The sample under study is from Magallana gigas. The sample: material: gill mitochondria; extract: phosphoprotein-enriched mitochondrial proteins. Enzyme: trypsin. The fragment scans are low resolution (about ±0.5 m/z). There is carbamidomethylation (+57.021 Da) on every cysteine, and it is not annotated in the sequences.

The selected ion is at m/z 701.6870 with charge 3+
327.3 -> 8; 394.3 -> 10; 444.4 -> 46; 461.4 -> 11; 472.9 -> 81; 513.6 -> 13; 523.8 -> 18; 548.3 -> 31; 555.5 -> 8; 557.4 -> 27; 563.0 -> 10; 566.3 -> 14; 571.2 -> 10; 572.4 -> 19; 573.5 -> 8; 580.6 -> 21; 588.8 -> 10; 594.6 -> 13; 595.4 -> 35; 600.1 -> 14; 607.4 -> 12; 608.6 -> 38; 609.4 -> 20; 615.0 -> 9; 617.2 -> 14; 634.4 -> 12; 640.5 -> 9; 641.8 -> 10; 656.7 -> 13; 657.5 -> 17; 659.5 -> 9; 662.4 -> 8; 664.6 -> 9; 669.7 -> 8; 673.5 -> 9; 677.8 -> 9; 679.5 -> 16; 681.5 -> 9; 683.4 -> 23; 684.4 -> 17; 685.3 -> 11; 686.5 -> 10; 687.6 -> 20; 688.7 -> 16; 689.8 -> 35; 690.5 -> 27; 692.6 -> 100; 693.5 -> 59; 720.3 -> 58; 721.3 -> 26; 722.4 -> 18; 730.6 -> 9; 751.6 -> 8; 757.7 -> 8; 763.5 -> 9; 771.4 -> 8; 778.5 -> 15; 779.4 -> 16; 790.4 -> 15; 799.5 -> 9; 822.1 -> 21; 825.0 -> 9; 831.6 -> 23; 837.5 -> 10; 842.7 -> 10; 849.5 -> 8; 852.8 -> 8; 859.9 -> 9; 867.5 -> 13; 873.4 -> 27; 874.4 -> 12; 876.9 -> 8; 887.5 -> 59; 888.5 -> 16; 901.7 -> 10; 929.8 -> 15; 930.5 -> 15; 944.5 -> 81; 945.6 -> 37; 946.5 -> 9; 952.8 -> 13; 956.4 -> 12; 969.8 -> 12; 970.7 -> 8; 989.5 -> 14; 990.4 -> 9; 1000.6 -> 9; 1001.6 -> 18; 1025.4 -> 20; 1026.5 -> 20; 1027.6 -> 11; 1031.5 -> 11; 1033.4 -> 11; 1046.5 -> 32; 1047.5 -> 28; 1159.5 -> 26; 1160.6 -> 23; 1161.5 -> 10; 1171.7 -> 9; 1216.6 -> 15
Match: QMVTM(ox)IPGDGIGPEISQSVK 0.70; else QM(ox)VTMIPGDGIGPEISQSVK 0.30
Precursor neutral mass: 2102.039 Da
Fragment matches (first sequence):
- 461.4: y(4)
- 548.3: y(5)
- 790.4: y(7)
- 887.5: y(8)
- 444.4: y(8)^2+
- 944.5: y(9)
- 472.9: y(9)^2+
- 692.6: y(14)^2+
- 720.3: b(6)
- 989.5: b(9)
- 1046.5: b(10)
- 523.8: b(10)^2+
- 1159.5: b(11)
- 1216.6: b(12)
- 608.6: b(12)^2+
- 657.5: b(13)^2+
- 778.5: b(15)^2+
- 822.1: b(16)^2+
- 721.3: b(6) M+1
- 888.5: y(8) M+1
- 945.6: y(9) M+1
- 990.4: b(9) M+1
- 1160.6: b(11) M+1